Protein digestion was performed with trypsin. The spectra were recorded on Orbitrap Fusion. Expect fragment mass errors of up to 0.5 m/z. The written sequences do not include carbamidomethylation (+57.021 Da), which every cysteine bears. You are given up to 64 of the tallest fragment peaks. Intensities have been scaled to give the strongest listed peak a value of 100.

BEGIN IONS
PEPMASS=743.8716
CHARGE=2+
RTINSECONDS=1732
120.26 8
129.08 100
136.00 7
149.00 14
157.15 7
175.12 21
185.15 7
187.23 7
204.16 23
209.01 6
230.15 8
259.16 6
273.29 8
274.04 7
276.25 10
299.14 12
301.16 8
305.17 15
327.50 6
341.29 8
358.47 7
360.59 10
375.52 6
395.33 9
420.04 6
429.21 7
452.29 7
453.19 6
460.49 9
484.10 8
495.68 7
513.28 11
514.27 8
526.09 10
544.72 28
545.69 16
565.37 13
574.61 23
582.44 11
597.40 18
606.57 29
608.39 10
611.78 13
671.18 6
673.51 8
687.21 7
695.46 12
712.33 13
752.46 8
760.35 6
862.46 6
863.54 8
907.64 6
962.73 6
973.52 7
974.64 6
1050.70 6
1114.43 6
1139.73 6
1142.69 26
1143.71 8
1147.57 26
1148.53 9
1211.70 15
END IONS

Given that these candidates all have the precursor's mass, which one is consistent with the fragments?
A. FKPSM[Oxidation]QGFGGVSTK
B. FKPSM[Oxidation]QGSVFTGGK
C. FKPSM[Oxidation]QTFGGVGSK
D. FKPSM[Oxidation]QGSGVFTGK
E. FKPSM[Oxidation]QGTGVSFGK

Answer: D

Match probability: 0.99
Peaks accounted for: y1-H2O = 129.08, y2-NH3 = 187.23, y2 = 204.16, b2-NH3 = 259.16, b2 = 276.25, y3 = 305.17, y4 = 452.29, y12-H2O^2 = 597.40, y12^2 = 606.57, y6 = 608.39, y7 = 695.46, y8 = 752.46, y9-NH3 = 863.54, y12 = 1211.70